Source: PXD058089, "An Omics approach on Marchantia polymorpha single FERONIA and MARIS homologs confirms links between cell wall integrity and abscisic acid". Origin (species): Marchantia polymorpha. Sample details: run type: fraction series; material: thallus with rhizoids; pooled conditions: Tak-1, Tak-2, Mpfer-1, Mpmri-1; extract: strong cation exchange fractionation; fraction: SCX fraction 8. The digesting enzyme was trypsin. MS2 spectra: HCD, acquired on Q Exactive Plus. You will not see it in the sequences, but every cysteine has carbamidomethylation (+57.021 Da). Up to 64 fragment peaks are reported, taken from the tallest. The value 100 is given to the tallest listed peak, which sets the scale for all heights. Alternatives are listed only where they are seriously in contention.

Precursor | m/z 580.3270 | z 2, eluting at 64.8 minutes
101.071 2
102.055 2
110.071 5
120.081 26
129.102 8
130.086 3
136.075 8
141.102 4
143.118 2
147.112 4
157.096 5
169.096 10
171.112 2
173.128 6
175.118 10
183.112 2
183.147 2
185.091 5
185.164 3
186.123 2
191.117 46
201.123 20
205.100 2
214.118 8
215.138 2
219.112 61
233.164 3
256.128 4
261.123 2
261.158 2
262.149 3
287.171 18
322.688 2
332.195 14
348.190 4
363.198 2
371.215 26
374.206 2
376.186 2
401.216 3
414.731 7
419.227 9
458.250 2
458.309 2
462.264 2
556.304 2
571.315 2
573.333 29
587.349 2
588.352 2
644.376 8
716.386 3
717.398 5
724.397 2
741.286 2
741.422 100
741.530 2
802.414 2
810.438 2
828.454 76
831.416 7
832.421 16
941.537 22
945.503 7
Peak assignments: 175.118 is y1, 363.198 is y3, 573.333 is y5, 287.171 is y5(2+), 644.376 is y6, 322.688 is y6(2+), 741.422 is y7, 371.215 is y7(2+), 828.454 is y8, 414.731 is y8(2+), 941.537 is y9, 219.112 is b2, 332.195 is b3, 419.227 is b4, 556.304 is y5-17, 724.397 is y7-17, 810.438 is y8-18, 462.264 is y9-18(2+), 401.216 is b4-18, 191.117 is a2, 571.315 is parent-18(2+), 141.102 is int PA-28, 157.096 is int SP-28, 169.096 is int PA, 173.128 is int IS-28, 183.112 is int IS-18, 185.091 is int SP, 201.123 is int IS, 233.164 is int FI-28, 256.128 is int SPA, 261.158 is int FI, 348.190 is int FIS, 120.081 is imm. F
Leading candidate: AFISPAPISTR
Confidence: 0.99
Next best: n/a
Modifications: none
Formula: C53H86N14O15
Mass error: -0.2 ppm
Cleavages seen: 7 of 10
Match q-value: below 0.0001
Precursor neutral mass: 1158.639 Da
Order not shown by the fragments: A1-F2, P7-I8, S9-T10